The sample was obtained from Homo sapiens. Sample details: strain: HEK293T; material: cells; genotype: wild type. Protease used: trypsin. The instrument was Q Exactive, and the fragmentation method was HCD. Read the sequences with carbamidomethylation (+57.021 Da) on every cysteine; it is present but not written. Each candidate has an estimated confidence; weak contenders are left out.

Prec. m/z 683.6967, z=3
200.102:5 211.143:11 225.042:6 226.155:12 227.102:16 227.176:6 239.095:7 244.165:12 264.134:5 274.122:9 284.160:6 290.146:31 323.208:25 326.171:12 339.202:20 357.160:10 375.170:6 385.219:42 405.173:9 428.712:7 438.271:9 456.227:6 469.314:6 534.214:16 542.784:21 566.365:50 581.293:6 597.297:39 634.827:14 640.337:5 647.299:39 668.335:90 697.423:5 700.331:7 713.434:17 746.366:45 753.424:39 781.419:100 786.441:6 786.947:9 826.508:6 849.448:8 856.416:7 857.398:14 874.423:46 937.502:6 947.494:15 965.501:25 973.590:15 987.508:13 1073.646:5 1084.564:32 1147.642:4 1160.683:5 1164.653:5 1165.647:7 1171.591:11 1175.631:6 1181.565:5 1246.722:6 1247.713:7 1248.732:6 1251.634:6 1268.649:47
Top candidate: RLDPDAIPSPIQVIEDDR
ID confidence: secure
Modified residues: none; Formula: C88H145N25O31; Calculated mass: 2048.0538 Da; Precursor error: +7.0 ppm; Matched intensity: 71%; Bonds covered: 13 of 17; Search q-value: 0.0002; Protein: Protein transport protein Sec24C (SEC24C, P53992); Residues: 320-337; Organism: Homo sapiens; Stretches of unproven order: R1-D3, P4-D5, D17-R18
Peak assignments: {"internal IP": 211.14, "y2": 290.15, "internal LDP": 326.17, "internal PIQ": 339.20, "b3": 385.22, "y3": 405.17, "y7-18(2+)": 428.71, "internal PIQV": 438.27, "y4": 534.21, "y9(2+)": 542.78, "internal PDAIPS": 581.29, "b5": 597.30, "y11(2+)": 634.83, "a6": 640.34, "y5": 647.30, "b6": 668.34, "y6": 746.37, "a7": 753.42, "b7": 781.42, "y7-18": 856.42, "y7-17": 857.40, "y7": 874.42, "a9": 937.50, "b9-18": 947.49, "b9": 965.50, "y8": 987.51, "y9": 1084.56, "a11": 1147.64, "y10": 1171.59, "b11": 1175.63, "y11": 1268.65}